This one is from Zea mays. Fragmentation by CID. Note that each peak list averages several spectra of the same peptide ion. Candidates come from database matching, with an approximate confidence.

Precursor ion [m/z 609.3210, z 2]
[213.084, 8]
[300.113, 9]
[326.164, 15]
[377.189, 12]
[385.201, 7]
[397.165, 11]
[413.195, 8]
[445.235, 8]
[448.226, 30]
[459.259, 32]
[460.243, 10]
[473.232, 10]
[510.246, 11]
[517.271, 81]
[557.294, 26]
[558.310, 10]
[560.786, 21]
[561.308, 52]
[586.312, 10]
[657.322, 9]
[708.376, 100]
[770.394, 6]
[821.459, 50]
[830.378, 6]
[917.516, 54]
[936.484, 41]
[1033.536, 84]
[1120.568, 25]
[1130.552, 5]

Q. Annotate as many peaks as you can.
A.
y3+ +AMR	377.189
y4+ +A	448.226
y5+ +L	561.308
y6+ +F	708.376
y7+ +I	821.459
y8+ +D	936.484
y9+ +P	1033.536
y9++	517.271
y10+ +S	1120.568
y10++	560.786
b4+	397.165
b5+ +I	510.246
b6+ +F	657.322
b7+ +L	770.394
int PD	213.084
int SPD	300.113
int PDI	326.164
int SPDI	413.195
int PDIF	473.232
int PDIFL	586.312

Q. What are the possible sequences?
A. PSPDIFLAAMR 0.99

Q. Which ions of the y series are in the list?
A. y3, y4, y5, y6, y7, y8, y9 and y10.

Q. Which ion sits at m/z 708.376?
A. The peak at m/z 708.376 comes from y6+, that is, the last 6 residues (FLAAMR), charge 1+.

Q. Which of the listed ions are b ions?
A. b4, b5, b6 and b7.

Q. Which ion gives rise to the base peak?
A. The ion observed at m/z 708.376 is y6+. It represents the last 6 residues (FLAAMR), charge 1+.